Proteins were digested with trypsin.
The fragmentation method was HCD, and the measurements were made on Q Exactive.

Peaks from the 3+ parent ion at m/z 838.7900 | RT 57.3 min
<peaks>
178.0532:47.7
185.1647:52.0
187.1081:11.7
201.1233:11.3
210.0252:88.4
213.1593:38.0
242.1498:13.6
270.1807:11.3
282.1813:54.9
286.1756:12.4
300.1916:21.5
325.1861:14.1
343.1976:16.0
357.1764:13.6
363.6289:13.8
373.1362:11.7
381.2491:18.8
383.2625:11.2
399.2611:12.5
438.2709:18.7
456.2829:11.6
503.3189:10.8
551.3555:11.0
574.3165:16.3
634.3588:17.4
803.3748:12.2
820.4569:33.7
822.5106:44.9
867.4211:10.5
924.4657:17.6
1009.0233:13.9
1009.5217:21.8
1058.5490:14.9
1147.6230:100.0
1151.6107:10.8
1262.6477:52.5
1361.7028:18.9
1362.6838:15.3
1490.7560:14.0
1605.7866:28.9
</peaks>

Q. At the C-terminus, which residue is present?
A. Lysine, written K.

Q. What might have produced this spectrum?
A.
1. VLSVVGILQDEVDPMVSVMKVEK (prob. 99%)

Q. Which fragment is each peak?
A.
1147.6230 y10
282.1813 b3-H2O
1262.6477 y11
185.1647 a2
213.1593 b2
820.4569 y7
1605.7866 y14
1009.5217 y18(2+) iso1
300.1916 b3
1361.7028 y12
381.2491 b4-H2O
634.3588 y5
574.3165 y10(2+)
343.1976 internal SVVG
1058.5490 y19(2+)
1490.7560 y13
1009.0233 y18(2+)
357.1764 internal LQD
242.1498 internal LQ
399.2611 b4
286.1756 internal SVV
373.1362 internal QDE
187.1081 internal SV
270.1807 internal VGI
201.1233 internal LS
383.2625 internal VGIL
503.3189 y4
1151.6107 y21(2+)
867.4211 y15(2+)

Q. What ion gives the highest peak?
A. The peak at m/z 1147.6230 comes from y10, that is, the last 10 residues (PMVSVMKVEK), charge 1+.

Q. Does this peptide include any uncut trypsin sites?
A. No cut occurred after K20, so the count is 1.